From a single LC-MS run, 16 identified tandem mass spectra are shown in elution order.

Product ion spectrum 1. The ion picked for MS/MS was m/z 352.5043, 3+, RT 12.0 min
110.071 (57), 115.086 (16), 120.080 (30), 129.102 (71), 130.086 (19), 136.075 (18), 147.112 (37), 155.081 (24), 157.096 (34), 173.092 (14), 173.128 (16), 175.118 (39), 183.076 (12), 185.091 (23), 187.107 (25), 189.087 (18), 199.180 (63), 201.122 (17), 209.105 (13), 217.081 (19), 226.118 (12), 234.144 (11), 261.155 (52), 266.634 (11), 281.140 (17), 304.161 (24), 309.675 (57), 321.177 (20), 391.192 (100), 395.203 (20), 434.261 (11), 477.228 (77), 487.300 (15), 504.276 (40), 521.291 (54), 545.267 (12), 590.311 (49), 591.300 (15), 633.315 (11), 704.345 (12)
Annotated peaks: 175.118 y1+; 395.203 y3+; 266.634 y4++; 704.345 y6+; 281.140 y7+++; 187.107 a2+; 110.071 immonium H; 136.075 immonium Y
Putative peptide: DVHATHYGR, probability 99%
PTMs: none | Formula: C45H66N16O14 | Monoisotopic mass: 1054.4944 Da | Backbone bonds with an ion: 5 of 8

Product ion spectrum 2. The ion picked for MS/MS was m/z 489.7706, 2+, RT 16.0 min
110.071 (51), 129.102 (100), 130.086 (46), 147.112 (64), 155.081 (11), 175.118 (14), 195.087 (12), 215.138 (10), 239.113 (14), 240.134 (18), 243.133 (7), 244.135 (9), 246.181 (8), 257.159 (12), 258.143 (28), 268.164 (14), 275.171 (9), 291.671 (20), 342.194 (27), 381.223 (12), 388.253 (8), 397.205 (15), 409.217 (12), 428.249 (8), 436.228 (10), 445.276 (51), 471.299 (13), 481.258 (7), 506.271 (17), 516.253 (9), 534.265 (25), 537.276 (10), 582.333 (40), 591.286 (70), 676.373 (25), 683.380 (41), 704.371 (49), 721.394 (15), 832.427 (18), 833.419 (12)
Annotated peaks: 147.112 y1+; 275.171 y2+; 388.253 y3+; 445.276 y4+; 582.333 y5+; 291.671 y5++; 683.380 y6+; 342.194 y6++; 397.205 b4+; 534.265 b5+; 591.286 b6+; 704.371 b7+; 832.427 b8+; 129.102 y1-H2O+; 130.086 y1-NH3+; 257.159 y2-H2O+; 258.143 y2-NH3+; 428.249 y4-NH3+; 516.253 b5-H2O+; 155.081 a2+; 268.164 a3+; 506.271 a5+; 676.373 a7+; 481.258 precursor-NH3++; 195.087 internal HG; 215.138 internal IT; 239.113 internal TH; 409.217 internal ITHG; 436.228 internal HGLQ; 110.071 immonium H
Putative peptide: [-17.0265]-QAITHGLQK, probability 99%
PTMs: cyclisation to pyroglutamate on the N-terminus | Formula: C43H71N13O13 | Monoisotopic mass: 977.5294 Da | Backbone bonds with an ion: 6 of 8

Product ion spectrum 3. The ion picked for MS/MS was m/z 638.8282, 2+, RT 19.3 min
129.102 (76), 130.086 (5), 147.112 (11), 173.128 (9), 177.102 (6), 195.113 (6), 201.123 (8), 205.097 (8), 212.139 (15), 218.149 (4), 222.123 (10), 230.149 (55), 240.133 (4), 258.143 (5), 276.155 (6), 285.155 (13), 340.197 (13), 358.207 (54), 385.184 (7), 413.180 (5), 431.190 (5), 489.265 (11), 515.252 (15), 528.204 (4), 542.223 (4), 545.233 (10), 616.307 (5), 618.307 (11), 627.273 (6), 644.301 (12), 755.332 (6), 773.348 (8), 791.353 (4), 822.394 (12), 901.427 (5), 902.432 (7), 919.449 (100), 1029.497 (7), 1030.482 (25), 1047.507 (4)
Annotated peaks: 147.112 y1+; 276.155 y2+; 489.265 y4+; 618.307 y5+; 822.394 y7+; 919.449 y8+; 1047.507 y9+; 230.149 b2+; 358.207 b3+; 902.432 b8+; 129.102 y1-H2O+; 130.086 y1-NH3+; 258.143 y2-H2O+; 1029.497 y9-H2O+; 1030.482 y9-NH3+; 515.252 y9-H2O++; 212.139 b2-H2O+; 340.197 b3-H2O+; 177.102 internal GF-CO; 205.097 internal GF; 431.190 internal PGFE; 545.233 internal PGFEN; 644.301 internal PGFENV
Putative peptide: TKQPGFENVEK, probability 99%
PTMs: none | Formula: C56H89N15O19 | Monoisotopic mass: 1275.6459 Da | Backbone bonds with an ion: 8 of 10

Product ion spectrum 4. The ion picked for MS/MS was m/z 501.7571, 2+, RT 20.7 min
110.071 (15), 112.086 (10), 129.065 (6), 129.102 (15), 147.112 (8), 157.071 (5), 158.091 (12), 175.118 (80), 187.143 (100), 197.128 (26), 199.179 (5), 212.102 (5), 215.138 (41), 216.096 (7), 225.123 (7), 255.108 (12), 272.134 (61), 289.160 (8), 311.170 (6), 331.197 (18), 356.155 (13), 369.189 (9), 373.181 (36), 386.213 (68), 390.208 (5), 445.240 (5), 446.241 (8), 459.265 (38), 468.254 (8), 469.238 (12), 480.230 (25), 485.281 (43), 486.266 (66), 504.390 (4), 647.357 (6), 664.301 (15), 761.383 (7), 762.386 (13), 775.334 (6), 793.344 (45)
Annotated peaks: 147.112 y1+; 331.197 y3+; 445.240 y4+; 129.102 y1-H2O+; 225.123 b2-H2O+; 215.138 a2+
Putative peptide: EIDSINPSK, probability 90%
PTMs: none | Formula: C42H71N11O17 | Monoisotopic mass: 1001.5029 Da | Backbone bonds with an ion: 3 of 8

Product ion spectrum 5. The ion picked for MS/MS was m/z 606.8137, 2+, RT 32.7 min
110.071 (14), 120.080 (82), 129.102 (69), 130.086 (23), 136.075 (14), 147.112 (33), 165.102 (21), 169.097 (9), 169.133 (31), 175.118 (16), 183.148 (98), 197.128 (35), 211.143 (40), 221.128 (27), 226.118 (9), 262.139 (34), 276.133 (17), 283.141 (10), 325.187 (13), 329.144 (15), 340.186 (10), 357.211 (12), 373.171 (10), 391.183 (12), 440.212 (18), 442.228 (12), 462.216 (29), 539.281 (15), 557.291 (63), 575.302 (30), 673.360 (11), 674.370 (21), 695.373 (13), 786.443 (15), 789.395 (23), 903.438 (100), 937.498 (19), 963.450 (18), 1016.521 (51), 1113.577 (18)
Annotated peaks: 147.112 y1+; 695.373 y6+; 937.498 y8+; 276.133 b2+; 129.102 y1-H2O+; 130.086 y1-NH3+; 120.080 immonium F
Putative peptide: FQEIFQATTK, probability 90%
PTMs: none | Formula: C56H85N13O17 | Monoisotopic mass: 1211.6186 Da | Backbone bonds with an ion: 3 of 9
Probably co-isolated: VPINDVLAEDK (2+, m/z 606.83): 197.128 b2+; 262.139 y2+; 391.183 y3+; 462.216 y4+; 539.281 b5+; 575.302 y5+; 674.370 y6+; 789.395 y7+; 903.438 y8+; 1016.521 y9+; 1113.577 y10+

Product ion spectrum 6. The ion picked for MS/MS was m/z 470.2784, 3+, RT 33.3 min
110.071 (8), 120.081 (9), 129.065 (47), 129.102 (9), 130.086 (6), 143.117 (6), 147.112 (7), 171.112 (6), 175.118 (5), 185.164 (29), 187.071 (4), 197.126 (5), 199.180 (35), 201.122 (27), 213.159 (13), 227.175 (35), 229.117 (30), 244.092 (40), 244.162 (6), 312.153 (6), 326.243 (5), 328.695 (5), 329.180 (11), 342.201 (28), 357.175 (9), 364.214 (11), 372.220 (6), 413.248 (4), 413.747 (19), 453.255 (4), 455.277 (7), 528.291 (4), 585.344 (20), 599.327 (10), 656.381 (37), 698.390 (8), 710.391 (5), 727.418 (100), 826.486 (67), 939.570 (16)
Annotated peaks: 147.112 y1+; 372.220 y3+; 585.344 y5+; 656.381 y6+; 328.695 y6++; 727.418 y7+; 364.214 y7++; 826.486 y8+; 413.747 y8++; 939.570 y9+; 129.065 b2+; 244.092 b3+; 357.175 b4+; 129.102 y1-H2O+; 130.086 y1-NH3+; 710.391 y7-NH3+; 329.180 a4+; 143.117 internal VA-CO; 171.112 internal VA; 185.164 internal IV-CO; 187.071 internal AD; 199.180 internal LL-CO; 201.122 internal DL-CO; 213.159 internal IV; 227.175 internal LL; 229.117 internal DL; 326.243 internal LIV; 342.201 internal DLL
Putative peptide: GADLLIVAAGRPQK, probability 99%
PTMs: none | Formula: C62H109N19O18 | Monoisotopic mass: 1407.8198 Da | Backbone bonds with an ion: 10 of 13

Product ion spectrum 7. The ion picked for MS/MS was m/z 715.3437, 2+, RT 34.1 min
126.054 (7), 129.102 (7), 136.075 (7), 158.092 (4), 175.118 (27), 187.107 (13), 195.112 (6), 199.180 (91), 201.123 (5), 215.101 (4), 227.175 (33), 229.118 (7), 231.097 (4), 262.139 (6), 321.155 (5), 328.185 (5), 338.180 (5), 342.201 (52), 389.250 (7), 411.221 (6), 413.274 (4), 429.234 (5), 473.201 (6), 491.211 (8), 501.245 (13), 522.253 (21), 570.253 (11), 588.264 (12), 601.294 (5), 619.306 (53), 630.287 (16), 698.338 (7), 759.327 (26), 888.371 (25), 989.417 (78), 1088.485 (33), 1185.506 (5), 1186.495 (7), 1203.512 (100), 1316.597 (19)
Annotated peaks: 175.118 y1+; 338.180 y2+; 501.245 y3+; 630.287 y4+; 759.327 y5+; 888.371 y6+; 989.417 y7+; 1088.485 y8+; 1203.512 y9+; 1316.597 y10+; 227.175 b2+; 342.201 b3+; 158.092 y1-NH3+; 321.155 y2-NH3+; 1185.506 y9-H2O+; 1186.495 y9-NH3+; 199.180 a2+; 187.107 internal DV-CO; 201.123 internal VT; 215.101 internal DV; 229.118 internal LD; 231.097 internal TE; 328.185 internal LDV; 429.234 internal LDVT; 136.075 immonium Y
Putative peptide: ILDVTEEEYYR, probability 99%
PTMs: none | Formula: C64H96N14O23 | Monoisotopic mass: 1428.6773 Da | Backbone bonds with an ion: 10 of 10

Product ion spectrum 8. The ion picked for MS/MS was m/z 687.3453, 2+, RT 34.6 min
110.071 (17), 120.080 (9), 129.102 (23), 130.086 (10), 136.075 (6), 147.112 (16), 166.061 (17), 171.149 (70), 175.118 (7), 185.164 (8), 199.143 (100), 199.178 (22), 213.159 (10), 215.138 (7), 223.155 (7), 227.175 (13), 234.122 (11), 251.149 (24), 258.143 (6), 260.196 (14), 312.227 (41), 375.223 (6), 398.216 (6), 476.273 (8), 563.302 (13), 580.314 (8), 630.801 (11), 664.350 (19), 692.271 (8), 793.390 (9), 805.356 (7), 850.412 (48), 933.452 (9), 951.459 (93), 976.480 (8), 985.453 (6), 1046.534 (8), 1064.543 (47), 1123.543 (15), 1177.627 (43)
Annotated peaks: 147.112 y1+; 976.480 y8+; 1123.543 y9+; 630.801 y10++; 251.149 b2+; 398.216 b3+; 985.453 b8+; 129.102 y1-H2O+; 130.086 y1-NH3+; 258.143 y2-H2O+; 223.155 a2+; 110.071 immonium H; 120.080 immonium F
Putative peptide: IHFC[+71.0371]DIANIEK, probability 90%

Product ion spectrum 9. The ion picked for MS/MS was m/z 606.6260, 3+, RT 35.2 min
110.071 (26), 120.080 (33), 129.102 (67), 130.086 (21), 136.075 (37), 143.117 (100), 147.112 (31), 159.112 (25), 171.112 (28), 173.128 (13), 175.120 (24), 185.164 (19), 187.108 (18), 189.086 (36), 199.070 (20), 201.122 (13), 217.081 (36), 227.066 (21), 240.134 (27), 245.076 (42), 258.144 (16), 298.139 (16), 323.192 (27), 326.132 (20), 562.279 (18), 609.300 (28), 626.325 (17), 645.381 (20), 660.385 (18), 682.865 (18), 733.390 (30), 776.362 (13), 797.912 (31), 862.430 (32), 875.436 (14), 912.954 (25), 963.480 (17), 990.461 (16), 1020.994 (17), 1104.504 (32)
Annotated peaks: 147.112 y1+; 776.362 y6+; 875.436 y7+; 990.461 y8+; 1104.504 y9+; 609.300 y10++; 245.076 b2+; 129.102 y1-H2O+; 130.086 y1-NH3+; 227.066 b2-H2O+; 326.132 b3-H2O+; 217.081 a2+; 240.134 internal VAS-H2O; 258.144 internal VAS; 110.071 immonium H; 136.075 immonium Y
Putative peptide: EDVASVINDVNHTNYK, probability 90%
PTMs: none | Formula: C77H120N22O29 | Monoisotopic mass: 1816.8592 Da | Backbone bonds with an ion: 7 of 15

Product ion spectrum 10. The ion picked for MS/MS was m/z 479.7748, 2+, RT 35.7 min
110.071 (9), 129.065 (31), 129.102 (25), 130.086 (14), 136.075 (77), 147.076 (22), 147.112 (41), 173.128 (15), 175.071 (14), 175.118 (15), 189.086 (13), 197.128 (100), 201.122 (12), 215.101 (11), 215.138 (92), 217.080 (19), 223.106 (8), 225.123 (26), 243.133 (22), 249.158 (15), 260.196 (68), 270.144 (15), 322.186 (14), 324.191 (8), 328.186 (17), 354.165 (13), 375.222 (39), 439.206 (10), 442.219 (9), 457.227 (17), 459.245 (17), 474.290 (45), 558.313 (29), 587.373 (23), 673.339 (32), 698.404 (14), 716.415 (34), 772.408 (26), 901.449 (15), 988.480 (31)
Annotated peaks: 147.112 y1+; 260.196 y2+; 375.222 y3+; 474.290 y4+; 587.373 y5+; 716.415 y6+; 243.133 b2+; 129.102 y1-H2O+; 130.086 y1-NH3+; 698.404 y6-H2O+; 225.123 b2-H2O+; 354.165 b3-H2O+; 215.138 a2+; 215.101 internal VD; 328.186 internal IVD; 457.227 internal EIVD
Putative peptide: EIEIVDIK, probability 99%
PTMs: none | Formula: C43H75N9O15 | Monoisotopic mass: 957.5383 Da | Backbone bonds with an ion: 6 of 7

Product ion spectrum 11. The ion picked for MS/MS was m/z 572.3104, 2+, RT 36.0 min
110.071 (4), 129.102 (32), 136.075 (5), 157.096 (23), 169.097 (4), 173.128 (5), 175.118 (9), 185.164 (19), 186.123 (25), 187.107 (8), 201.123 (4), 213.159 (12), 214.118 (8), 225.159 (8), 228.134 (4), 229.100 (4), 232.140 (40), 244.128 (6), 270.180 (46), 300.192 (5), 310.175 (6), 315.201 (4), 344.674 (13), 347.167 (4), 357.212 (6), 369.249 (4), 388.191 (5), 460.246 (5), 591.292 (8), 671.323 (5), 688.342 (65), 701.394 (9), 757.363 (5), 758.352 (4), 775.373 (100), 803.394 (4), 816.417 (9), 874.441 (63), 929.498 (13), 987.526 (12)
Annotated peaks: 175.118 y1+; 232.140 y2+; 347.167 y3+; 460.246 y4+; 591.292 y5+; 688.342 y6+; 344.674 y6++; 775.373 y7+; 388.191 y7++; 874.441 y8+; 987.526 y9+; 157.096 b2+; 270.180 b3+; 369.249 b4+; 757.363 y7-H2O+; 758.352 y7-NH3+; 129.102 a2+; 169.097 internal VS-H2O; 185.164 internal VI-CO; 187.107 internal VS; 213.159 internal VI; 229.100 internal PM; 300.192 internal IVS
Putative peptide: GVIVSPMLDGR, probability 99%
PTMs: none | Formula: C49H86N14O15S | Monoisotopic mass: 1142.6118 Da | Backbone bonds with an ion: 9 of 10

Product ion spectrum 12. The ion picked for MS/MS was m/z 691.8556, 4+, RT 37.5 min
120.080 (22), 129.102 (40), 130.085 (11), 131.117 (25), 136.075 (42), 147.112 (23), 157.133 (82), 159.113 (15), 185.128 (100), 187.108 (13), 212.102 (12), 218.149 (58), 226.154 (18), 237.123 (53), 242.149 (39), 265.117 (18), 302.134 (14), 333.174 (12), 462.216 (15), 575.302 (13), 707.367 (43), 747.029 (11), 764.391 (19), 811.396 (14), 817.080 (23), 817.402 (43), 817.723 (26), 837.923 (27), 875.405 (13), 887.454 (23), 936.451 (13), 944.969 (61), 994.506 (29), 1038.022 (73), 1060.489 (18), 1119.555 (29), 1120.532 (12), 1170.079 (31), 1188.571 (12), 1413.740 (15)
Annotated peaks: 147.112 y1+; 218.149 y2+; 333.174 y3+; 462.216 y4+; 575.302 y5+; 875.405 y8+; 1060.489 y10+; 1188.571 y11+; 1413.740 y13+; 707.367 y13++; 764.391 y14++; 837.923 y15++; 887.454 y16++; 944.969 y17++; 994.506 y18++; 1038.022 y19++; 1119.555 y20++; 1170.079 y21++; 185.128 b2+; 129.102 y1-H2O+; 130.085 y1-NH3+; 936.451 y17-NH3++; 157.133 a2+; 159.113 internal SV-CO; 187.108 internal SV; 212.102 internal NP; 226.154 internal PK; 237.123 internal TY-CO; 242.149 internal LQ; 265.117 internal TY; 302.134 internal SVD; 120.080 immonium F; 136.075 immonium Y
Putative peptide: IALQTYSVDVFNPKKNANGEIEDAK, probability 99%
PTMs: none | Formula: C122H194N32O41 | Monoisotopic mass: 2763.4079 Da | Backbone bonds with an ion: 18 of 24

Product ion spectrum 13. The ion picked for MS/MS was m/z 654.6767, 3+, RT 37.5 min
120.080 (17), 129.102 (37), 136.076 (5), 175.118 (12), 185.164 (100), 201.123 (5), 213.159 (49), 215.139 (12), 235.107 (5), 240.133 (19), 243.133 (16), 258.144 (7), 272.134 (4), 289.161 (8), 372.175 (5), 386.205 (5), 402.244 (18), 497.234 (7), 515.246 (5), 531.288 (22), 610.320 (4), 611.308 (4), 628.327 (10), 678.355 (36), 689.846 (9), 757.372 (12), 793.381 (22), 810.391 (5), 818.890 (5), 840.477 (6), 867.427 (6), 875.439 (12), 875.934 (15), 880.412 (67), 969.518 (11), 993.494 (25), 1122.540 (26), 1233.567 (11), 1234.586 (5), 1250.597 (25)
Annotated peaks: 175.118 y1+; 289.161 y2+; 402.244 y3+; 531.288 y4+; 678.355 y5+; 793.381 y6+; 880.412 y7+; 993.494 y8+; 1122.540 y9+; 1250.597 y10+; 689.846 y11++; 818.890 y13++; 875.439 y14++; 213.159 b2+; 840.477 b7+; 969.518 b8+; 272.134 y2-NH3+; 1233.567 y10-NH3+; 185.164 a2+; 201.123 internal IS; 215.139 internal LE-CO; 240.133 internal EK-H2O; 243.133 internal LE; 258.144 internal EK; 372.175 internal LEE; 386.205 internal EKQ; 515.246 internal EEKQ; 120.080 immonium F; 875.934 y14++ isotope
Putative peptide: LVLEEKQEISDFEINR, probability 99%
PTMs: none | Formula: C86H140N22O30 | Monoisotopic mass: 1961.0106 Da | Backbone bonds with an ion: 13 of 15

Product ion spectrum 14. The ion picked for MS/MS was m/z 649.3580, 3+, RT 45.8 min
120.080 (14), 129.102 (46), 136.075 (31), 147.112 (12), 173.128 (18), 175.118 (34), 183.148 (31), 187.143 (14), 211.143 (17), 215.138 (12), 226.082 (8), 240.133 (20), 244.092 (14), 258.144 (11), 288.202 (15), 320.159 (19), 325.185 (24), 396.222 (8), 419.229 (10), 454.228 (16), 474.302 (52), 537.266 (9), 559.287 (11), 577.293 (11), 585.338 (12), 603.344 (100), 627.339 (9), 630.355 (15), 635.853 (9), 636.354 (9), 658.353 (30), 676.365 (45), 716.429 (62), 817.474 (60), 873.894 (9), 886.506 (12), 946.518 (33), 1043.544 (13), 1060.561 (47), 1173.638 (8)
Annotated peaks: 175.118 y1+; 288.202 y2+; 474.302 y4+; 603.344 y5+; 716.429 y6+; 817.474 y7+; 946.518 y8+; 1060.561 y9+; 1173.638 y10+; 635.853 y11++; 258.144 b2+; 577.293 b5+; 676.365 b6+; 886.506 b8+; 585.338 y5-H2O+; 627.339 y11-NH3++; 240.133 b2-H2O+; 396.222 b4-H2O+; 559.287 b5-H2O+; 658.353 b6-H2O+; 183.148 internal PL-CO; 187.143 internal TI-CO; 211.143 internal PL; 215.138 internal TI; 226.082 internal NE-H2O; 244.092 internal NE; 320.159 internal GVY; 325.185 internal PLN; 419.229 internal GVYV; 454.228 internal PLNE; 136.075 immonium Y; 636.354 y11++ isotope
Putative peptide: EKGVYVPLNETIESVIR, probability 99%
PTMs: none | Formula: C87H144N22O28 | Monoisotopic mass: 1945.0520 Da | Backbone bonds with an ion: 12 of 16

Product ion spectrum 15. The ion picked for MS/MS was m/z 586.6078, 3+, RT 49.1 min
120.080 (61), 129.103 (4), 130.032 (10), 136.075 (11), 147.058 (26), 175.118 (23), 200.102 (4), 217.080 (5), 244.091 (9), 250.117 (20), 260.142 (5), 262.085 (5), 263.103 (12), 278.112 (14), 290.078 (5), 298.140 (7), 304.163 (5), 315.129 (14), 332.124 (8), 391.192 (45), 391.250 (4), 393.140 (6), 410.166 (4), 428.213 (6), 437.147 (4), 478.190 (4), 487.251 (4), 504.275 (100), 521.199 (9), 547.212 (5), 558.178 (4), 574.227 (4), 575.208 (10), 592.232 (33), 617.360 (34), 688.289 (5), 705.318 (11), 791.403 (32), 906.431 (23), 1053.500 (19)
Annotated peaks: 175.118 y1+; 304.163 y2+; 391.192 y3+; 504.275 y4+; 617.360 y5+; 791.403 y6+; 906.431 y7+; 1053.500 y8+; 278.112 b2+; 393.140 b3+; 521.199 b4+; 592.232 b5+; 705.318 b6+; 487.251 y4-NH3+; 574.227 b5-H2O+; 575.208 b5-NH3+; 688.289 b6-NH3+; 250.117 a2+; 200.102 internal QA; 217.080 internal SE; 244.091 internal DQ; 262.085 internal DC[+71.0371]-CO; 263.103 internal FD; 290.078 internal DC[+71.0371]; 315.129 internal DQA; 428.213 internal DQAI; 437.147 internal FDC[+71.0371]; 478.190 internal YDQA; 120.080 immonium F; 136.075 immonium Y
Putative peptide: NYDQAIFDC[+71.0371]ILSER, probability 90%

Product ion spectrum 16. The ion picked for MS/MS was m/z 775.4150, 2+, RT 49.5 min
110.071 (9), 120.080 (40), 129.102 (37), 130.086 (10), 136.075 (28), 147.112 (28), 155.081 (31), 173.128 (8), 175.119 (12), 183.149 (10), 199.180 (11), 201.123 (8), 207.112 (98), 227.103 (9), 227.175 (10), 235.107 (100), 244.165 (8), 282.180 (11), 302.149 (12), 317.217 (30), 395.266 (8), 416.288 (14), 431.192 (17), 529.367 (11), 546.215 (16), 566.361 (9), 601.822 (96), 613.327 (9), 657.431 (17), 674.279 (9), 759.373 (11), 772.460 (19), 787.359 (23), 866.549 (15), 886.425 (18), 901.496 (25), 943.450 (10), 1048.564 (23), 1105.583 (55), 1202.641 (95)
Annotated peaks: 147.112 y1+; 317.217 y3+; 416.288 y4+; 529.367 y5+; 657.431 y6+; 772.460 y7+; 901.496 y8+; 1048.564 y9+; 1105.583 y10+; 1202.641 y11+; 601.822 y11++; 235.107 b2+; 129.102 y1-H2O+; 130.086 y1-NH3+; 207.112 a2+; 155.081 internal PG; 302.149 internal PGF; 431.192 internal PGFE; 546.215 internal PGFED; 674.279 internal PGFEDQ; 120.080 immonium F
Putative peptide: SFIPGFEDQLVGLK, probability 99%
PTMs: none | Formula: C73H112N16O21 | Monoisotopic mass: 1548.8188 Da | Backbone bonds with an ion: 11 of 13

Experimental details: The protease here was trypsin. Fragment spectra were generated by HCD and measured on Orbitrap Exploris 480.